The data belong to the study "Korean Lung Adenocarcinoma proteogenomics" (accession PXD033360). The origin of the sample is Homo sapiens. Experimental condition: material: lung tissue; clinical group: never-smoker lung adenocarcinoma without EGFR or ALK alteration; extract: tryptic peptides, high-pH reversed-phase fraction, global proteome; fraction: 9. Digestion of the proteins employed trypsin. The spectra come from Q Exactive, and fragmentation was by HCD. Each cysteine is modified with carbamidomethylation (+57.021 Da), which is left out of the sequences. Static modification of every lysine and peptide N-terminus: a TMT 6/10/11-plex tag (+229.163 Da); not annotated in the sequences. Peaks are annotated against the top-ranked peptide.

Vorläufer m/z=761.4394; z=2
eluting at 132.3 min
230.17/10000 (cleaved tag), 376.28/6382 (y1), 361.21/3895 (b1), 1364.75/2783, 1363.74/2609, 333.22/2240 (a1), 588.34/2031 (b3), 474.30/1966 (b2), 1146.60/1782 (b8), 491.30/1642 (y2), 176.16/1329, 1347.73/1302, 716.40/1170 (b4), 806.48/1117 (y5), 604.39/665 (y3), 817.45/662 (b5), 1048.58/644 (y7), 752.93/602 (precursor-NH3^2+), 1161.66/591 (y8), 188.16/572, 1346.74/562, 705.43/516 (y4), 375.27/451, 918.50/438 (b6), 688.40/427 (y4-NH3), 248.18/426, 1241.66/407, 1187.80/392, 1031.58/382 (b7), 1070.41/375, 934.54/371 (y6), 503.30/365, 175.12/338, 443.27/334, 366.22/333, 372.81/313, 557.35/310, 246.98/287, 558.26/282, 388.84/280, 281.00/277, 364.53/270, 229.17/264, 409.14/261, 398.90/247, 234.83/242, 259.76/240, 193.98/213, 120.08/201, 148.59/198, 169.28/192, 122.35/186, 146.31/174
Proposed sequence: MLNQTTLDK (prob. 99%)
Explained intensity: 69%
Bond coverage: 8 of 8
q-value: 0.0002
Precursor neutral mass: 1520.864 Da
Stretches of unproven order: none